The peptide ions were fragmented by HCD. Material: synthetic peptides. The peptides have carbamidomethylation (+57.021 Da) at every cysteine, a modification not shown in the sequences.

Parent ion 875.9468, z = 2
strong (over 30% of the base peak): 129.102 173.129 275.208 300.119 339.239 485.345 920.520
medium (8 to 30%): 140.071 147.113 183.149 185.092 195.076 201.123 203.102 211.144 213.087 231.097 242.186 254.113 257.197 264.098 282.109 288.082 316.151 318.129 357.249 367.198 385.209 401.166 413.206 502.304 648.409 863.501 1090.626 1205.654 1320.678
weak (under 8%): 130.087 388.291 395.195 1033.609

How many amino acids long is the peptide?
The peptide is 16 residues long.

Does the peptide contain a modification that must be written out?
Modifications to report: none.

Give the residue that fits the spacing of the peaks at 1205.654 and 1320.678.
The gap equals 115.024 and corresponds to aspartate (D), which has a residue mass of 115.027.

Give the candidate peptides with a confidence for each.
ETSIDDGLGSQYPLKK (confidence 99%)

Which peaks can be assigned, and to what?
y1 (147.113), y2 (275.208), y3 (388.291), y4 (485.345), y5 (648.409), y7 (863.501), y8 (920.520), y9 (1033.609), y10 (1090.626), y11 (1205.654), y12 (1320.678), b2 (231.097), b3 (318.129), y1-18 (129.102), y1-17 (130.087), y2-18 (257.197), b2-18 (213.087), b3-18 (300.119), b4-18 (413.206), a2 (203.102), int. SI-28 (173.129), int. PL-28 (183.149), int. SI (201.123), int. PL (211.144), int. LK (242.186), int. DDG (288.082), int. SID (316.151), int. PLK (339.239), int. IDDG (401.166), int. YPLK (502.304)

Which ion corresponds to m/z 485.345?
The ion at m/z 485.345 is y4, corresponding to the last 4 residues (PLKK), charge 1+.